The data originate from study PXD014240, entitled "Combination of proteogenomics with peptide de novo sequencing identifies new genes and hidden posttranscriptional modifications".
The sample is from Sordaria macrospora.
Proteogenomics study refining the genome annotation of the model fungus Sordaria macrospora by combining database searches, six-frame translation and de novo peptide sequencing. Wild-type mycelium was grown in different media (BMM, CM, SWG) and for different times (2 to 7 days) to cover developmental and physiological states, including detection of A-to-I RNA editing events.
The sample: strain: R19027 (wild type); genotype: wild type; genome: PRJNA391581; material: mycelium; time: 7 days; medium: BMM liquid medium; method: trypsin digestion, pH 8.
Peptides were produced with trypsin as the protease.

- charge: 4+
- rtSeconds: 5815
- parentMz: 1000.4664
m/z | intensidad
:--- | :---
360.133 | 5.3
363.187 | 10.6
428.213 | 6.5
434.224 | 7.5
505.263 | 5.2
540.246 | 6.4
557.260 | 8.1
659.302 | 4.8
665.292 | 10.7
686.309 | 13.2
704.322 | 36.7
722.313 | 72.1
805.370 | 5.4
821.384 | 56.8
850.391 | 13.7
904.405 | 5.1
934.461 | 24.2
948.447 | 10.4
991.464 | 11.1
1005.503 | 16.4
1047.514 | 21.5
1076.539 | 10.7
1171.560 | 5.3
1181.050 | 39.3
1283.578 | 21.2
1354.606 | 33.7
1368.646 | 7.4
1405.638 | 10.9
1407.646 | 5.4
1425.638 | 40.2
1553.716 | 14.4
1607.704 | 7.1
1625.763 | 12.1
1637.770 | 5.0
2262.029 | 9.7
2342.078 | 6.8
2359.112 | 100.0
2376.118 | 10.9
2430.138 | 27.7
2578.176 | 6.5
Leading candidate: LGEQEFPFVM(ox)NNFAPPDMVGHTGVYEAAIVGC(cam)AATDK, probability 80% / LGEQEFPFVMNNFAPPDM(ox)VGHTGVYEAAIVGC(cam)AATDK, probability 20%
Neutral mass: 3997.836 Da
Assigned peaks (best match): GC(cam)AA internal 360.133, y3 363.187, b4 428.213, y4 434.224, y5 505.263, PPDMV internal 540.246, b5 557.260, y6 665.292, b6-H2O 686.309, b6 704.322, y7 722.313, y8 821.384, y9 934.461, b8 948.447, y10 1005.503, b9 1047.514, y11 1076.539, y13 1368.646, y16 1625.763, y22 2262.029, y23-NH3 2342.078, y23 2359.112, y24 2430.138